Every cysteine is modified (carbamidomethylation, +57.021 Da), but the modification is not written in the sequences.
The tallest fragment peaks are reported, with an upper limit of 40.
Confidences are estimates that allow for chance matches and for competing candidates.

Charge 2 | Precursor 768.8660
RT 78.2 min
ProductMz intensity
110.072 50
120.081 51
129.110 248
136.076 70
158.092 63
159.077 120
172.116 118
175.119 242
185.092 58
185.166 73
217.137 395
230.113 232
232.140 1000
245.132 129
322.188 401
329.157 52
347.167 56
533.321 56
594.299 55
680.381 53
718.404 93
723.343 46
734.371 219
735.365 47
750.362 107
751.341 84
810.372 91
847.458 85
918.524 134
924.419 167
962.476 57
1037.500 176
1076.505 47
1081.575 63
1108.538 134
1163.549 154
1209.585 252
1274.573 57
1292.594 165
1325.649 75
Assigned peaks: {"158.092": "y1-NH3", "175.119": "y1", "217.137": "a2", "245.132": "b2", "734.371": "y6", "847.458": "y7", "962.476": "y8", "1076.505": "y9", "1163.549": "y10", "1274.573": "y11-H2O", "1292.594": "y11"}
First choice: MIESNDISEETIR
Probability correct: 0.99
Mods: none | Chemical formula: C62H105N17O26S | Precursor mass error: +2.4 ppm | Share of listed intensity explained: 28% | Protein's organism: Homo sapiens | Measured neutral mass: 1535.717 Da | Residues the ladder does not order: M1-I2, S8-I12

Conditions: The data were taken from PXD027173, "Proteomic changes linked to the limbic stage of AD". The sample was sourced from Homo sapiens. Cryostat sections lysed in SDS/DTT, alkylated, ethanol precipitated; lysines chemically acetylated with NAS-d3 for global/acetylome, or Fe(III)-IMAC phosphopeptide enrichment; tryptic digestion; nanoLC C18 on Q Exactive HF-X, top20 or top15 DDA. Recorded for this sample: material: brain tissue, entorhinal cortex; clinical group: Alzheimer's disease (Braak stage III-IV); extract: NAS-d3 chemical acetylation, unenriched peptides (global proteome and acetylome). Digested with trypsin. Fragmentation: HCD.